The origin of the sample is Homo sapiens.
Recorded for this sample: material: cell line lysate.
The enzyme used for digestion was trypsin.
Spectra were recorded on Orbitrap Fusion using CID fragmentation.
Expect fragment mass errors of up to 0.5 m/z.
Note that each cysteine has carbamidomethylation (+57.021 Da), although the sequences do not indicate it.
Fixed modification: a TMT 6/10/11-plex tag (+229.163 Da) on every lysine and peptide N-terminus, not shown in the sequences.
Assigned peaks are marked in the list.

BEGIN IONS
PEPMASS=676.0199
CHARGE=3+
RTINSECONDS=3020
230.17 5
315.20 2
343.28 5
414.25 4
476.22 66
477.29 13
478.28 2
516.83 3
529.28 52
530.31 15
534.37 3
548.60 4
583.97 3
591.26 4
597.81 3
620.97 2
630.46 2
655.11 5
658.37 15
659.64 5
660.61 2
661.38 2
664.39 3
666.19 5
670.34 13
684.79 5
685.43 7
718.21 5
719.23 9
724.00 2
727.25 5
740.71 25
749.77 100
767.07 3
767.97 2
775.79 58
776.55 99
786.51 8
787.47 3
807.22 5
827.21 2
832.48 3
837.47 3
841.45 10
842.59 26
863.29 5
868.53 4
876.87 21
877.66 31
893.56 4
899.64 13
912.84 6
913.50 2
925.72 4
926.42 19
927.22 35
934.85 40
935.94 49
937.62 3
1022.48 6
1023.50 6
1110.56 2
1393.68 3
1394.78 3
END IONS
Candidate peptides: none found
Measured neutral mass: 2025.038 Da